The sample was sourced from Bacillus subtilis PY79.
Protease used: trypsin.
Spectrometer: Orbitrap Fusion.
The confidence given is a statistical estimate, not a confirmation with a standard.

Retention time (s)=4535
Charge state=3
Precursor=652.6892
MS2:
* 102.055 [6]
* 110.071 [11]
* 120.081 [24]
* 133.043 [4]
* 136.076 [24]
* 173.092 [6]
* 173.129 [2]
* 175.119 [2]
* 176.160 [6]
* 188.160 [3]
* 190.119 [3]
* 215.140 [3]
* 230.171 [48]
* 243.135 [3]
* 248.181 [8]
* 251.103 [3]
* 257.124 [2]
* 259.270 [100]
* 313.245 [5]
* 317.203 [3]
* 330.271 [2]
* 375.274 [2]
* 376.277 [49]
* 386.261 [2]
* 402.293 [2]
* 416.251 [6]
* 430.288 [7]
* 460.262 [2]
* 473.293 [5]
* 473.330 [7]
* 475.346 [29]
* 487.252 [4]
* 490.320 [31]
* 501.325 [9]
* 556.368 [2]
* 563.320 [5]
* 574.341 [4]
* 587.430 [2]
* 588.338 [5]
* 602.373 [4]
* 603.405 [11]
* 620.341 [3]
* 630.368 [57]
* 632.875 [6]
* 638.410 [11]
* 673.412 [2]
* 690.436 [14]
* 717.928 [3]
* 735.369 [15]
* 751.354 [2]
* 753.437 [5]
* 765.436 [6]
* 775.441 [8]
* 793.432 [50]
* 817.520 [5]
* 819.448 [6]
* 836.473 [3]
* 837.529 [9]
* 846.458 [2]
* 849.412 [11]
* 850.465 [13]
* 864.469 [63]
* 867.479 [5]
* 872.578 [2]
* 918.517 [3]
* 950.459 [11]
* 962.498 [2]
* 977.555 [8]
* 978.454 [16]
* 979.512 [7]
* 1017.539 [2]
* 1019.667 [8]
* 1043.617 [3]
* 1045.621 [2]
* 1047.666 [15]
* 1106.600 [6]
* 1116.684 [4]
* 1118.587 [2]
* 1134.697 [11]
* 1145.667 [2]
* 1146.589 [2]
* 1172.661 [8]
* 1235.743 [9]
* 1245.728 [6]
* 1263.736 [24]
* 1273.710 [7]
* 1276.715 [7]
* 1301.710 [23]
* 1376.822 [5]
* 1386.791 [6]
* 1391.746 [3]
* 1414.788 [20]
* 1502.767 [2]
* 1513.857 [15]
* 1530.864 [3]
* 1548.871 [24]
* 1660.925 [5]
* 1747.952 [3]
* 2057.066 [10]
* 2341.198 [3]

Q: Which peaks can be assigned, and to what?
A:
m/z 376.277: y1+
m/z 490.320: y2+
m/z 603.405: y3+
m/z 690.436: y4+
m/z 850.465: y5+
m/z 979.512: y6+
m/z 317.203: b1+
m/z 430.288: b2+
m/z 501.325: b3+
m/z 630.368: b4+
m/z 793.432: b5+
m/z 864.469: b6+
m/z 977.555: b7+
m/z 1106.600: b8+
m/z 473.293: y2-NH3+
m/z 673.412: y4-NH3+
m/z 846.458: b6-H2O+
m/z 402.293: a2+
m/z 473.330: a3+
m/z 602.373: a4+
m/z 765.436: a5+
m/z 836.473: a6+
m/z 102.055: immonium E
m/z 133.043: immonium C(cam)
m/z 136.076: immonium Y
m/z 230.171: whole tag

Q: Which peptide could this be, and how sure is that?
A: [+229.1629]-SIAEYAIEC[+57.0215]SLNK[+229.1629] (99%)